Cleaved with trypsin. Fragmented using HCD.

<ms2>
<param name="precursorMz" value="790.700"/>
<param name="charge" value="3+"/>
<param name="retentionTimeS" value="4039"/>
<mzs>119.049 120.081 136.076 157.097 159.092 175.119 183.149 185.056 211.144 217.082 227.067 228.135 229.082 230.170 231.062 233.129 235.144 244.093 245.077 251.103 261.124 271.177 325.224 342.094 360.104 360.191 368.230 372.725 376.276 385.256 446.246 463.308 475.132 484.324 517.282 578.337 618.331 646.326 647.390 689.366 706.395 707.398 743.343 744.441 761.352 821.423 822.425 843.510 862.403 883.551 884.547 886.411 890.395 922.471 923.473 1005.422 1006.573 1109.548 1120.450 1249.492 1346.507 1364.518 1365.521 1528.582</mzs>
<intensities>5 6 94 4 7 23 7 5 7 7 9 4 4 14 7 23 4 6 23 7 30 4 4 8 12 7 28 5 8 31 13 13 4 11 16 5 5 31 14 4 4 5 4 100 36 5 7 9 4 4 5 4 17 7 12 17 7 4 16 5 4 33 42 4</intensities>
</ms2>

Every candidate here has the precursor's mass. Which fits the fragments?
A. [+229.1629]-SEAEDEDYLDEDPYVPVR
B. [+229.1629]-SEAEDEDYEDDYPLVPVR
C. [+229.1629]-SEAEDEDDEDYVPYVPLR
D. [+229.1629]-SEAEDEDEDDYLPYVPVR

Option C: [+229.1629]-SEAEDEDDEDYVPYVPLR.

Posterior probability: 99%
Ions assigned:
* 136.08 = imm(Y)
* 175.12 = y1
* 183.15 = int PL-CO
* 211.14 = int PL
* 217.08 = int ED-CO
* 227.07 = int ED-H2O
* 230.17 = whole tag
* 231.06 = int DD
* 233.13 = int PY-CO
* 245.08 = int ED
* 261.12 = int PY
* 271.18 = y2-NH3
* 342.09 = int DED-H2O
* 360.10 = int DED
* 360.19 = int YVP
* 368.23 = y3-NH3
* 372.73 = y6 2+
* 385.26 = y3
* 446.25 = b2
* 475.13 = int DEDD
* 484.32 = y4
* 517.28 = b3
* 618.33 = a4
* 646.33 = b4
* 647.39 = y5
* 743.34 = b5-H2O
* 744.44 = y6
* 761.35 = b5
* 843.51 = y7
* 862.40 = a6
* 890.40 = b6
* 1005.42 = b7
* 1006.57 = y8
* 1120.45 = b8
* 1249.49 = b9
* 1346.51 = b10-H2O
* 1364.52 = b10
* 1365.52 = b10 M+1